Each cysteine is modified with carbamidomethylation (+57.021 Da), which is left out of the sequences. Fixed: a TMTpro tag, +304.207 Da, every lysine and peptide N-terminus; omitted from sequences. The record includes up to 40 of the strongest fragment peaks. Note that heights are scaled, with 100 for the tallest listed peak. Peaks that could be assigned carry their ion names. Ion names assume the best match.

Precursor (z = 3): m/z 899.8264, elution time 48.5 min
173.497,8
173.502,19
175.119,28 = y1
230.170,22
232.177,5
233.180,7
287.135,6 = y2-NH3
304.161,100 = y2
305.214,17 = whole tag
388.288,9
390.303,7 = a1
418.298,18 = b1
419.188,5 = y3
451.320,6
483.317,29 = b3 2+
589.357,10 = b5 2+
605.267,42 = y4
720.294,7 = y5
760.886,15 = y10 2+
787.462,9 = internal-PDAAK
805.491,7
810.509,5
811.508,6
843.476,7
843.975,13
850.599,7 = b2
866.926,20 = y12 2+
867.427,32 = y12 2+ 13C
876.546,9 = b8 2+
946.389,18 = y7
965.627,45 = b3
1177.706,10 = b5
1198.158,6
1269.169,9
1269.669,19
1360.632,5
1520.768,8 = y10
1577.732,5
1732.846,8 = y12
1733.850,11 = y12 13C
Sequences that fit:
  IKDPDAAKPEDWDER: confident
PTMs: only the fixed ones
Molecular formula: C101[13C]21H192N24[15N]6O37
Calculated mass: 2696.4591 Da
Precursor error: -0.7 ppm
Intensity explained: 75%
From protein: Calreticulin (Calr, P18418)
Measured neutral mass: 2696.457 Da
Stretches of unproven order: P4-D5, A6-K8, P9-E10

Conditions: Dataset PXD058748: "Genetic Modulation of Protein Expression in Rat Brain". Organism: Rattus norvegicus. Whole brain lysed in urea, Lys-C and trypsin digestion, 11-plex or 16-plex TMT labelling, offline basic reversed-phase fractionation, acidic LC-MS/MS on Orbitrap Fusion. Sample conditions: material: whole brain. The enzyme used for digestion was trypsin. Which instrument and fragmentation? Orbitrap Fusion and HCD.